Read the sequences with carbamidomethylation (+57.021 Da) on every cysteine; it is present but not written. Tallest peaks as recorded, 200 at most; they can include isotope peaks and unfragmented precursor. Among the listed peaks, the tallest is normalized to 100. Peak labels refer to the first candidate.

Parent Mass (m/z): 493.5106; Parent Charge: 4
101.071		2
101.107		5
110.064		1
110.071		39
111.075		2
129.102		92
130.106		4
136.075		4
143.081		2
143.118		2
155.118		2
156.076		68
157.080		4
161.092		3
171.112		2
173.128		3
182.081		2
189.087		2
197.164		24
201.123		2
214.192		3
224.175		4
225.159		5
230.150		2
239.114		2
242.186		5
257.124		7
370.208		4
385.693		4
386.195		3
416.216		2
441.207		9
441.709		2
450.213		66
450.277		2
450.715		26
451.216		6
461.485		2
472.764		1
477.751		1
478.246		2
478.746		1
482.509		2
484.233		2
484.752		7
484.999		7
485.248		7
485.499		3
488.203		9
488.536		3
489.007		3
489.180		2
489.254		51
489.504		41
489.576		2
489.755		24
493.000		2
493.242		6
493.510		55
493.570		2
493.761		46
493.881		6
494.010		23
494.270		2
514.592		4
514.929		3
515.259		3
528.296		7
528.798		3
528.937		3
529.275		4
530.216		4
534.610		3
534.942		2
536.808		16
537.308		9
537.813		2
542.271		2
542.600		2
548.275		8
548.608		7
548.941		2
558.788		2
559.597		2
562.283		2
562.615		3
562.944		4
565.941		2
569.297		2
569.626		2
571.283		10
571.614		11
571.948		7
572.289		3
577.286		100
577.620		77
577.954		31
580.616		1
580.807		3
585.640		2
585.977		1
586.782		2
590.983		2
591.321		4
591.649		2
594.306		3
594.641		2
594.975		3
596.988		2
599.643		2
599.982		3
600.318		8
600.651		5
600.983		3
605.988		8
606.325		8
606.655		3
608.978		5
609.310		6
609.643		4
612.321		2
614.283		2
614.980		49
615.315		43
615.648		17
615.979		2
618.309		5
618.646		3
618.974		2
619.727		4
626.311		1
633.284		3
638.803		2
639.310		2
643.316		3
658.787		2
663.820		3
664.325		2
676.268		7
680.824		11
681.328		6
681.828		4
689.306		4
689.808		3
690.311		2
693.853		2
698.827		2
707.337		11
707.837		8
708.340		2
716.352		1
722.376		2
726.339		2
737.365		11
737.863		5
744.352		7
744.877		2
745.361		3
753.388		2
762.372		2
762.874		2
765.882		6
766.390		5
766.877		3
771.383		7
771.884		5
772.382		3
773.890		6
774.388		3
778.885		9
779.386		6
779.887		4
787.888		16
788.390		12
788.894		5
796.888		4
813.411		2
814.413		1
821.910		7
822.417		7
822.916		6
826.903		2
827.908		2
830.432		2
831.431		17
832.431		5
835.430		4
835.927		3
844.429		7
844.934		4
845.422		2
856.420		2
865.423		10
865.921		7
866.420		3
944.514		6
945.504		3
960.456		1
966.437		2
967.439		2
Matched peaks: y1 (156.076) | y2 (257.124) | y3 (370.208) | y6^2 (385.693) | y7^2 (450.213) | y11^2 (663.820) | y12^2 (707.337) | y13^2 (771.383) | y13^3 (514.592) | y14^2 (821.910) | y14^3 (548.275) | y15^2 (865.423) | y15^3 (577.286) | y16^3 (614.980) | y16^4 (461.485) | b2 (242.186) | b10^2 (536.808) | b14^3 (534.610) | b16^3 (605.988) | y2-H2O (239.114) | y7-H2O^2 (441.207) | y12-NH3^2 (698.827) | y15-H2O^2 (856.420) | b2-H2O (224.175) | b2-NH3 (225.159) | b10-NH3^2 (528.296) | a1 (101.107) | a2 (214.192) | prec-H2O^4 (489.007) | prec-NH3^4 (489.254) | prec^4 (493.510) | int ST-CO (161.092) | int IS-CO (173.128) | int ST (189.087) | int IS (201.123) | int TK (230.150) | int DERE (530.216) | imm H (110.071) | imm H 13C (111.075) | y1 13C (157.080) | y6^2 13C (386.195) | y7-H2O^2 13C (441.709) | y7^2 13C (450.715) | y7^2 13C2 (451.216) | prec-NH3^4 13C (489.504) | prec-NH3^4 13C2 (489.755) | prec^4 13C (493.761) | prec^4 13C2 (494.010) | y13^3 13C (514.929) | y13^3 13C2 (515.259) | b10-NH3^2 13C (528.798) | b14^3 13C (534.942) | b10^2 13C (537.308) | b10^2 13C2 (537.813) | y14^3 13C (548.608) | y14^3 13C2 (548.941) | y15^3 13C (577.620) | y15^3 13C2 (577.954) | b16^3 13C (606.325) | b16^3 13C2 (606.655) | y16^3 13C (615.315) | y16^3 13C2 (615.648) | y16^3 13C3 (615.979) | y11^2 13C (664.325) | y12^2 13C (707.837) | y12^2 13C2 (708.340) | y13^2 13C (771.884) | y13^2 13C2 (772.382) | y14^2 13C (822.417) | y14^2 13C2 (822.916) | y15^2 13C (865.921) | y15^2 13C2 (866.420)
Potential peptides:
1. KISTKSVGRDEREDITH	99%
Chemical formula: C81H139N27O30; Calculated mass: 1970.0181 Da; Matched intensity: 64%; Bond coverage: 11 of 16; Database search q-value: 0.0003; Taxon: Homo sapiens; Observed mass: 1970.013 Da; Specificity: one end was not made by the enzyme

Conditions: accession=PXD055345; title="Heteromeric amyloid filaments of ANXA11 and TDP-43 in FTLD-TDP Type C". Biological source: Homo sapiens. The sample: material: prefrontal cortex, sarkosyl-insoluble filament extract; clinical group: FTLD-TDP type C; extract: sarkosyl-insoluble, chymotrypsin digest; fraction: 1. Digestion: chymotrypsin. Acquired on Q Exactive Plus with HCD.